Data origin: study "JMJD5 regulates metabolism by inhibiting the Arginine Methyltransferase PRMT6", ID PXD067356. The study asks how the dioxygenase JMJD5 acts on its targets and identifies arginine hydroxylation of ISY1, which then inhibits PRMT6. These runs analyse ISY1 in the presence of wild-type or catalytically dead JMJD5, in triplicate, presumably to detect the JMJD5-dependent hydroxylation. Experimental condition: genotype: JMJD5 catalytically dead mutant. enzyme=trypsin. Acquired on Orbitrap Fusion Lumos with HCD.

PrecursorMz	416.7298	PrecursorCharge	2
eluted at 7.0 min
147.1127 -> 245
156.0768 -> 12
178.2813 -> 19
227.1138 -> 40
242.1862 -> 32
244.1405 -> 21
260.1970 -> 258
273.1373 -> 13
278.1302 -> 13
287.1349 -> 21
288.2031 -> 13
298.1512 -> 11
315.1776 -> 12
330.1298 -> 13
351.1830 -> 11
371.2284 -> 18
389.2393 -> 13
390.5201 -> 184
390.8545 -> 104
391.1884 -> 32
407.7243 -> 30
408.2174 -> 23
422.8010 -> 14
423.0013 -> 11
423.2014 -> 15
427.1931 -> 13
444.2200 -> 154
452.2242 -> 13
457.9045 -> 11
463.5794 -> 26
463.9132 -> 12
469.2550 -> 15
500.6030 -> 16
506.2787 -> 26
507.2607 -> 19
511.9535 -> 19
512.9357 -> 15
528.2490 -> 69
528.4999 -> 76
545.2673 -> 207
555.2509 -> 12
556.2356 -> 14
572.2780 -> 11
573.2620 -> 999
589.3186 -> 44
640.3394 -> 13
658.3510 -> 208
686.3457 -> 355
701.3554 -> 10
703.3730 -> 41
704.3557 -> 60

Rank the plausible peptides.
SRAEELK, 99%

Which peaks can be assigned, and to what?
147.1127 = y1; 227.1138 = b2-NH3; 242.1862 = y2-H2O; 244.1405 = b2; 260.1970 = y2; 278.1302 = b5-H2O(2+); 287.1349 = b5(2+); 298.1512 = b3-NH3; 315.1776 = b3; 330.1298 = int. AEE; 371.2284 = y3-H2O; 389.2393 = y3; 407.7243 = precursor-H2O(2+); 408.2174 = precursor-NH3(2+); 427.1931 = b4-NH3; 444.2200 = b4; 545.2673 = a5; 555.2509 = b5-H2O; 556.2356 = b5-NH3; 573.2620 = b5; 589.3186 = y5; 658.3510 = a6; 686.3457 = b6

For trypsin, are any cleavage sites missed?
Yes, 1: after R2.